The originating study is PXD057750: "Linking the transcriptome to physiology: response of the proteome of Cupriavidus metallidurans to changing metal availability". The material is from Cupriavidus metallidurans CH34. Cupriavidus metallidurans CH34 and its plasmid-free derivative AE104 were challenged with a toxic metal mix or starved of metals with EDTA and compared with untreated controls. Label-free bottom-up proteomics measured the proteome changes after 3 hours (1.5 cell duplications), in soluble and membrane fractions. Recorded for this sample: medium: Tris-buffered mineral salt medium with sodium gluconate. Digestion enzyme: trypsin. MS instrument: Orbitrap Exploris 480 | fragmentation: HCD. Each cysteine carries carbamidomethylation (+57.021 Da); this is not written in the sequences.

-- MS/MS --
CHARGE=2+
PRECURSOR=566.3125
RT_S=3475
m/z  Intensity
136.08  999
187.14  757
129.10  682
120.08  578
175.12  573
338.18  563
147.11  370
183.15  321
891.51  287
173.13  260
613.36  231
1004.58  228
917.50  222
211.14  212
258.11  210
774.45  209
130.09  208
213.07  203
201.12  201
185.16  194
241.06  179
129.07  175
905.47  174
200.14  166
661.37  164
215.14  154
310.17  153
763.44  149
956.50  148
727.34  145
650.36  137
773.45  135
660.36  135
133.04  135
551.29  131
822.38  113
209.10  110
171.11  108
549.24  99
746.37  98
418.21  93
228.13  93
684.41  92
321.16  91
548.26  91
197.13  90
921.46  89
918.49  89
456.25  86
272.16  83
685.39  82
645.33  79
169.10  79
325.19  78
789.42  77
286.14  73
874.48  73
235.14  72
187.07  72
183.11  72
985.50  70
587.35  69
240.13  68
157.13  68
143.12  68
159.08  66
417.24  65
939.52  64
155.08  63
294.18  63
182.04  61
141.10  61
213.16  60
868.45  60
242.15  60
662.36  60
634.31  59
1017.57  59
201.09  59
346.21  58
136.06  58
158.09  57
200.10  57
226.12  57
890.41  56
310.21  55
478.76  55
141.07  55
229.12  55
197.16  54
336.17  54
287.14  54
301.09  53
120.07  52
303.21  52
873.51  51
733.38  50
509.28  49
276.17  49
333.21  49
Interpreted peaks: 147.11 y1, 346.21 y4, 417.24 y5, 587.35 y7, 294.18 y7²⁺, 789.42 y9, 917.50 y11, 215.14 b2, 272.16 b3, 985.50 b12, 129.10 y1-H2O, 130.09 y1-NH3, 200.14 y2-H2O, 201.12 y2-NH3, 197.13 b2-H2O, 325.19 b4-H2O, 187.14 a2
Assignment: TIGAAMVAAGAAK
Est. probability: 99%
Modified residues: none
Calculated monoisotopic mass: 1130.6118 Da
Intensity explained: 24%
Bond coverage: 7 of 12
From protein: Periplasmic tricarboxylate binding receptor (TctC) (tctC, Q1LHF5)
Protein positions: 51-63
Taxon: Cupriavidus metallidurans
Precursor neutral mass: 1130.610 Da
Order not shown by the fragments: T1-I2, A5-M6, V7-A8, G10-A12
Likely interfering peptide: KLQLVGVGYR/2 at m/z 566.85, with 175.12 y1, 338.18 y2, 551.29 y5, 650.36 y6, 763.44 y7, 1004.58 y9